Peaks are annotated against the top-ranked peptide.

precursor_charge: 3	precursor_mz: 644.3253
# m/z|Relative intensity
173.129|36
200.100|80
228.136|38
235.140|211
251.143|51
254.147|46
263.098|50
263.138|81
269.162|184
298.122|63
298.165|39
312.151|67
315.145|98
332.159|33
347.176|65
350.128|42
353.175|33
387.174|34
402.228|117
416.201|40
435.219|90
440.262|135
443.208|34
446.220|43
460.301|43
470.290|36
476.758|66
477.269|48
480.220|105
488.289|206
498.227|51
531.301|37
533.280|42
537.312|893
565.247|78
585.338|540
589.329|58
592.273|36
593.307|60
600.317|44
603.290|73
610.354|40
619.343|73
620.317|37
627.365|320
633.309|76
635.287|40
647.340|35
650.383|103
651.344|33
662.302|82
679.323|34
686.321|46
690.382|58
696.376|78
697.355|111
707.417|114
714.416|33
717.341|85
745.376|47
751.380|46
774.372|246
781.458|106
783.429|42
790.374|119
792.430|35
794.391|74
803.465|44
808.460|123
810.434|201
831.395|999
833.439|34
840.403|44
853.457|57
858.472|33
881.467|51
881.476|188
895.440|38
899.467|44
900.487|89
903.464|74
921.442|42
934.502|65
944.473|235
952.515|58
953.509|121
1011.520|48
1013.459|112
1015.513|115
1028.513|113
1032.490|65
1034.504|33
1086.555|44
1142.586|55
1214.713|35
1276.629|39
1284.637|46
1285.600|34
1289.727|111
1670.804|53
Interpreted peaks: b2 200.100; b3 347.176; b4-H2O 416.201; y4 488.289; y5 585.338; b6 662.302; y6-NH3 696.376; b7 790.374; y7 899.467; b8 903.464; y15-H2O^2 921.442; y8 1028.513; b9 1032.490
Proposed peptide: AQFSEVQLEWQPPPFK
Reliability: confident
Molecular formula: C92H131N21O25
Calculated monoisotopic mass: 1929.9625 Da
Precursor mass error: -4.4 ppm
Intensity explained: 16%
Bonds covered: 8 of 15
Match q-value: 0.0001
From protein: Thiol S-methyltransferase TMT1B (Tmt1b, Q562C4)
Residues: 215-230
Taxon: Rattus norvegicus
Measured neutral mass: 1929.954 Da
Residues whose order the peaks leave open: A1-Q2, S4-V6, W10-Q11, P13-K16

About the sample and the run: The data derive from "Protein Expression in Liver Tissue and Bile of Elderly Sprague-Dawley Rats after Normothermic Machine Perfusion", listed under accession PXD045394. Source species: Rattus norvegicus. Conditions of this sample: strain: Sprague-Dawley; material: liver tissue. The peptides come from proteins digested with trypsin. For these measurements the instrument was impact II.